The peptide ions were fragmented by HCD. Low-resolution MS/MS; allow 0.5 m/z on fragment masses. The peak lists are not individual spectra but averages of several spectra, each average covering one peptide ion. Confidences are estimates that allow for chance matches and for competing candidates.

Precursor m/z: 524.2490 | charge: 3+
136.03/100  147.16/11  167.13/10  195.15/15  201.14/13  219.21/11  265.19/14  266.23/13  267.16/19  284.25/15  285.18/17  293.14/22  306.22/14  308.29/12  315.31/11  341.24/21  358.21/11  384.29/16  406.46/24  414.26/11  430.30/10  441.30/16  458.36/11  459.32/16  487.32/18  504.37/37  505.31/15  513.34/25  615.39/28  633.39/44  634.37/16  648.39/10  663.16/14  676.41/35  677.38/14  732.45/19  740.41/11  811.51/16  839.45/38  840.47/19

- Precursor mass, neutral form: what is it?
  Using (m/z − 1.00728) × 3, the mass is 1569.725 Da.

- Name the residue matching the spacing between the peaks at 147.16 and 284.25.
  Gap of 137.09 observed, consistent with residue mass 137.06 for histidine (H).

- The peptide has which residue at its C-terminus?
  Lysine, symbol K.

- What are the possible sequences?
  VFHEYYVEYGHK - secure, 99%

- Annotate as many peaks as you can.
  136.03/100[Y immonium]  147.16/11[y1]  167.13/10[unknown]  195.15/15[unknown]  201.14/13[unknown]  219.21/11[a2]  265.19/14[unknown]  266.23/13[unknown]  267.16/19[unknown]  284.25/15[y2]  285.18/17[unknown]  293.14/22[unknown]  306.22/14[unknown]  308.29/12[unknown]  315.31/11[unknown]  341.24/21[y3]  358.21/11[unknown]  384.29/16[b3]  406.46/24[unknown]  414.26/11[unknown]  430.30/10[unknown]  441.30/16[unknown]  458.36/11[unknown]  459.32/16[unknown]  487.32/18[y4-NH3]  504.37/37[y4]  505.31/15[y4 13C]  513.34/25[b4]  615.39/28[y5-H2O]  633.39/44[y5]  634.37/16[y5 13C]  648.39/10[a5]  663.16/14[y10²⁺]  676.41/35[b5]  677.38/14[b5 13C]  732.45/19[y6]  740.41/11[unknown]  811.51/16[unknown]  839.45/38[b6]  840.47/19[b6 13C]

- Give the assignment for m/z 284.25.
  Peak at m/z 284.25, assigned y2: the last 2 residues (HK), charge 1+.

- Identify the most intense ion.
  m/z 136.03 = Y immonium; the immonium ion of tyrosine.

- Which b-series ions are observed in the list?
  b3, b4, b5 and b6.

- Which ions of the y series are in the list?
  y1, y2, y3, y4, y5, y6 and y10.